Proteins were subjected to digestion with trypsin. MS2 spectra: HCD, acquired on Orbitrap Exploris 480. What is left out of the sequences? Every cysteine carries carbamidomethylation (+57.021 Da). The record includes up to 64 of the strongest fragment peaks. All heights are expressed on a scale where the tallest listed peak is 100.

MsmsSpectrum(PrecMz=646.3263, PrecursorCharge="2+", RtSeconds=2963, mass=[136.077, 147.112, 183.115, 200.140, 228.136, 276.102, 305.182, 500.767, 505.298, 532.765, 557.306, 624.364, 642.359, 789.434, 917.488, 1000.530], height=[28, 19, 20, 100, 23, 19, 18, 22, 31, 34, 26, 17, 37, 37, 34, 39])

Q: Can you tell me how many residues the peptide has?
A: Number of residues: 11.

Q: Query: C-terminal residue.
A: Lysine (K)

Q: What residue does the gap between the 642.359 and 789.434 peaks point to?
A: The gap equals 147.075 and corresponds to phenylalanine (F), which has a residue mass of 147.068.

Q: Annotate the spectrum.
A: y_1 147.112; a_2 200.140; b_2 228.136; internal M[+15.9949]Q 276.102; y_3 305.182; y_9-CH4SO++ 500.767; y_5 505.298; y_9++ 532.765; y_6 642.359; y_7 789.434; y_8 917.488; y_9-CH4SO 1000.530

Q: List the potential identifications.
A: NLM[+15.9949]QFHTVGTK
Estimated confidence: confident
Alternative assignments: -

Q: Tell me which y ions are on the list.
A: y1, y3, y5, y6, y7, y8 and y9.

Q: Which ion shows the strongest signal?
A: The annotation at m/z 200.140 is a_2, which stands for the first 2 residues (NL), charge 1+, minus CO.

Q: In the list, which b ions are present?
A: b2.